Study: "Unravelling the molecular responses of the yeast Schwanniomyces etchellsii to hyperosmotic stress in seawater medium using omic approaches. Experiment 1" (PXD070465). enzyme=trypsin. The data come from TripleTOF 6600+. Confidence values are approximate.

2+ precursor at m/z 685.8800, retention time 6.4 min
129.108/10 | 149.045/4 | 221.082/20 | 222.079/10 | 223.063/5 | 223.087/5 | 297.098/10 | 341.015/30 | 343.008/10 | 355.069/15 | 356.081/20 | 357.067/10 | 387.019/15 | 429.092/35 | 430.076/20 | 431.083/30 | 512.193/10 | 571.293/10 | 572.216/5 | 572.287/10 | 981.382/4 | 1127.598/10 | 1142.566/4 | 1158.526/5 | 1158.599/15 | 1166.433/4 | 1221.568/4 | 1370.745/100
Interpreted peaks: y11 (1158.599), b11 (1127.598), y11-17(2+) (571.293), precursor (1370.745)
Proposed peptide: LVSTPKPESSTPK 0.60
Precursor neutral mass: 1369.745 Da